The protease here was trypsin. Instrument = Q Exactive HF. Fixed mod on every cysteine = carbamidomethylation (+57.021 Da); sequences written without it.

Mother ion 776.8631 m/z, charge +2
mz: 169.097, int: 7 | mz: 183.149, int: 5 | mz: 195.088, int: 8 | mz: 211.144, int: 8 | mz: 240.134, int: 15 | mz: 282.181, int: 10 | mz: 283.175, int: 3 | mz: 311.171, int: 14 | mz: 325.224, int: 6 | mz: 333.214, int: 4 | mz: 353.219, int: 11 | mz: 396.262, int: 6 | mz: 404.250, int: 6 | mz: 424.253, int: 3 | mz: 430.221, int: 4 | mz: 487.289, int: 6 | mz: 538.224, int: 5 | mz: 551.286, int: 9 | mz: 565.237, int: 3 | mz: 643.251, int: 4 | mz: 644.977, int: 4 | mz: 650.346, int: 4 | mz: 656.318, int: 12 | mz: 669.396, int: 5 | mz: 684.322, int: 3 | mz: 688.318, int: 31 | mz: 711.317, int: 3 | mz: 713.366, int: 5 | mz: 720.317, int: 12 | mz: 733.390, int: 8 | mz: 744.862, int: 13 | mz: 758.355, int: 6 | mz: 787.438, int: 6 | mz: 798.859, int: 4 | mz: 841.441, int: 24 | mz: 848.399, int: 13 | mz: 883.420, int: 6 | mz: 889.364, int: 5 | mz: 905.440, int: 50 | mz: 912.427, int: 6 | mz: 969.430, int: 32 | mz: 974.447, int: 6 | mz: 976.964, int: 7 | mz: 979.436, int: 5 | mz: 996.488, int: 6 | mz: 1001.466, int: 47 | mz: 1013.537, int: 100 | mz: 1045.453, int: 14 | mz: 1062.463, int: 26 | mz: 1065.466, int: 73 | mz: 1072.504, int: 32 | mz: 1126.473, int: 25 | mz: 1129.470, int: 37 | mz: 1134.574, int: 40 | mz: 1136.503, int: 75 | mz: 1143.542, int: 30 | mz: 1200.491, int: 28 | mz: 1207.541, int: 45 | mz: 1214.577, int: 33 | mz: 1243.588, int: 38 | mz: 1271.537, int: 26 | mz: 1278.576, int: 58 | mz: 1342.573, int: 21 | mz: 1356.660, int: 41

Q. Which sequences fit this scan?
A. LPAAACGDM(ox)VM(ox)ASVK (confidence 99%)

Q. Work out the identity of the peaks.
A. a2+ = 183.15, b2+ = 211.14, b3+ = 282.18, a4+ = 325.22, y3+ = 333.21, b4+ = 353.22, a5+ = 396.26, y4+ = 404.25, b5+ = 424.25, y5-CH4SO+ = 487.29, y5+ = 551.29, y10++ = 565.24, y6+ = 650.35, y14-CH4SO++ = 688.32, y14-H2O++ = 711.32, y14++ = 720.32, y7-CH4SO+ = 733.39, parent-CH4SO++ = 744.86, y9-CH4SO+ = 905.44, y8+ = 912.43, y9+ = 969.43, y10-CH4SO+ = 1065.47, y10+ = 1129.47, y11-CH4SO+ = 1136.50, y11+ = 1200.49, y12-CH4SO+ = 1207.54, y12+ = 1271.54, y13-CH4SO+ = 1278.58, y13+ = 1342.57

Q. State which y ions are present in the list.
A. y3, y4, y5, y6, y8, y9, y10, y11, y12, y13 and y14.

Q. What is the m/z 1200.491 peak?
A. m/z 1200.491 is identified as y11+, representing the last 11 residues (ACGDMVMASVK), charge 1+.